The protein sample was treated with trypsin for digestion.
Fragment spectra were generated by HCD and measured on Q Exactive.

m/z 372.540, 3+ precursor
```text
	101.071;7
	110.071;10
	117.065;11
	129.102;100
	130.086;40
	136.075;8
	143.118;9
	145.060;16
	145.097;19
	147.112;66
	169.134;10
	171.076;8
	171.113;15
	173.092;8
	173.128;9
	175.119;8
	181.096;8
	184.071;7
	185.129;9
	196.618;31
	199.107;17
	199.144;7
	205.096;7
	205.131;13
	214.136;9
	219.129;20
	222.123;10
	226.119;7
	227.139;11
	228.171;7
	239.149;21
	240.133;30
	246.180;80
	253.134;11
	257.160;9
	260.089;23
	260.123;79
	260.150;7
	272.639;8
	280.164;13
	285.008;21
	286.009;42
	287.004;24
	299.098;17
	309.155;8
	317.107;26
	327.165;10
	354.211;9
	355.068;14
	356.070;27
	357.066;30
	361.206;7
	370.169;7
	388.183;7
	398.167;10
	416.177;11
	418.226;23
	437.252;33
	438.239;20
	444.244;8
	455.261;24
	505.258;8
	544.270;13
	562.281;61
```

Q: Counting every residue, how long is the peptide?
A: 11 residues long.

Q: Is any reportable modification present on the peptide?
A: No modifications to list.

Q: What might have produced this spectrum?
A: KQPTVGSGDVK
ID confidence: 0.99

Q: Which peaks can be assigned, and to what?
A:
m/z 101.071: Q immonium
m/z 129.102: y1-H2O+
m/z 130.086: y1-NH3+
m/z 147.112: y1+
m/z 219.129: b4-H2O++
m/z 228.171: y2-H2O+
m/z 239.149: b2-H2O+
m/z 240.133: b2-NH3+
m/z 246.180: y2+
m/z 253.134: y5++
m/z 257.160: b2+
m/z 272.639: y6-H2O++
m/z 309.155: int QPT-H2O
m/z 317.107: int GSGD
m/z 327.165: int QPT
m/z 354.211: b3+
m/z 361.206: y3+
m/z 418.226: y4+
m/z 437.252: b4-H2O+
m/z 438.239: b4-NH3+
m/z 455.261: b4+
m/z 505.258: y5+
m/z 544.270: y6-H2O+
m/z 562.281: y6+

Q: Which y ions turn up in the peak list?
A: y1, y2, y3, y4, y5 and y6.

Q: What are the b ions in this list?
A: b2, b3 and b4.

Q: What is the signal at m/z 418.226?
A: The ion observed at m/z 418.226 is y4+. It represents the last 4 residues (GDVK), charge 1+.